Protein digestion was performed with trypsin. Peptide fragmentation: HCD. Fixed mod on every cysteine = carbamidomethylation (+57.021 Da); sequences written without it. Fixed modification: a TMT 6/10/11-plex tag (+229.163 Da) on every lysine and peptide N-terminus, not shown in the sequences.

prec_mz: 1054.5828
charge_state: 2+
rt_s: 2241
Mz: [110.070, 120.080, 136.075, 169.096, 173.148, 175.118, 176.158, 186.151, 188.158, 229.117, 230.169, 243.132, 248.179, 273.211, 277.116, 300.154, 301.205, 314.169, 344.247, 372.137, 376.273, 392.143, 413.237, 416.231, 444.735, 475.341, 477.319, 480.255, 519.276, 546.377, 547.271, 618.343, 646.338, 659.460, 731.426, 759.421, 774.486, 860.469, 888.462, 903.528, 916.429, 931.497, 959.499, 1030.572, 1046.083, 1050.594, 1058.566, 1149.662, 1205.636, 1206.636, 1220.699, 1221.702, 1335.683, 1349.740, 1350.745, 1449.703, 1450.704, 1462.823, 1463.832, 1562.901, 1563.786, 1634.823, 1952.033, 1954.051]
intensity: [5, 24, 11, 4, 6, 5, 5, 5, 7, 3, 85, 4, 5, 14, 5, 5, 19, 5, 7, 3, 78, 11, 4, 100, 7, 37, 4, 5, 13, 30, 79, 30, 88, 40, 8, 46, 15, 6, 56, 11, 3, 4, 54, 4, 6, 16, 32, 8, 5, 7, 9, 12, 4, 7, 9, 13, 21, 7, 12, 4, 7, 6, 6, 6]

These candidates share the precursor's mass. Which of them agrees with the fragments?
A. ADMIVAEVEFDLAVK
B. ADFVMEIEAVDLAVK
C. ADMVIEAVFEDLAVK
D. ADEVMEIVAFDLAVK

The answer is ADMVIEAVFEDLAVK, option C.

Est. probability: 99%
Interpreted peaks: 120.080 = imm. F, 229.117 = int(DL), 230.169 = cleaved tag, 243.132 = int(IE), 273.211 = a1+, 277.116 = int(FE), 300.154 = int(EAV), 301.205 = b1+, 314.169 = int(IEA), 376.273 = y1+, 392.143 = int(FED), 413.237 = int(VIEA), 416.231 = b2+, 475.341 = y2+, 519.276 = a3+, 546.377 = y3+, 547.271 = b3+, 618.343 = a4+, 646.338 = b4+, 659.460 = y4+, 731.426 = a5+, 759.421 = b5+, 774.486 = y5+, 860.469 = a6+, 888.462 = b6+, 903.528 = y6+, 959.499 = b7+, 1030.572 = a8+, 1050.594 = y7+, 1058.566 = b8+, 1149.662 = y8+, 1205.636 = b9+, 1220.699 = y9+, 1221.702 = y9+ M+1, 1349.740 = y10+, 1350.745 = y10+ M+1, 1449.703 = b11+, 1450.704 = b11+ M+1, 1462.823 = y11+, 1463.832 = y11+ M+1